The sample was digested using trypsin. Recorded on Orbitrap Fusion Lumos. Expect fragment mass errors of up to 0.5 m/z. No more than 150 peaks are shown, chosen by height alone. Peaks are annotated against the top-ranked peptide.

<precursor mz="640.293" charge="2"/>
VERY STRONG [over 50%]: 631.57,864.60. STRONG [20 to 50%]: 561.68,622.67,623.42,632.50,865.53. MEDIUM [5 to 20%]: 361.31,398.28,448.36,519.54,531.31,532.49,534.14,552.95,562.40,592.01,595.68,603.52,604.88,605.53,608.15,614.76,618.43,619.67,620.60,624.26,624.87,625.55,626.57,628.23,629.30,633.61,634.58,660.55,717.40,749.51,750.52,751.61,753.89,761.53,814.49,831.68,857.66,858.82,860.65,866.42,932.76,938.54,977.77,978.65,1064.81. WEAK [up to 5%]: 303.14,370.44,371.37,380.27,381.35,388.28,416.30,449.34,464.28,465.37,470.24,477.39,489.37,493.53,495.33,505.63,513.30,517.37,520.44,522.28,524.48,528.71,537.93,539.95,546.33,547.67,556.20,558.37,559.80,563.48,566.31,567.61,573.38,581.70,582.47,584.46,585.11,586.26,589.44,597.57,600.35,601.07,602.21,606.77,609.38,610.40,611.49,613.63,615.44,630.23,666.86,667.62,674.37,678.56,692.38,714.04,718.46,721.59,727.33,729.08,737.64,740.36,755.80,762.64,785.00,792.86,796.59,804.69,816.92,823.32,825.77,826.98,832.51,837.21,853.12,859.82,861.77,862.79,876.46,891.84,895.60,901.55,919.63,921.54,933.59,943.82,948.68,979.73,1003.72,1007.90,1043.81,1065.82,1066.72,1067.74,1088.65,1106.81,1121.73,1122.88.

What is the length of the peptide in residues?
13 residues.

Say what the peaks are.
361.31 (y3 +SVR) | 448.36 (y4 +S) | 519.54 (y5 +A) | 749.51 (y7 +DD) | 864.60 (y8 +D) | 977.77 (y9 +L) | 561.68 (y11^2 +GS) | 416.30 (b5) | 531.31 (b6 +D) | 761.53 (b8 +DD) | 398.28 (b5-H2O) | 631.57 (prec-H2O^2) | 449.34 (y4+i) | 520.44 (y5+i) | 762.64 (b8+i) | 865.53 (y8+i) | 978.65 (y9+i)

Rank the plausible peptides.
ASGSLDDDASSVR
ID confidence: confident
Also possible: none found

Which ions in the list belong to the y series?
y3, y4, y5, y7, y8, y9 and y11.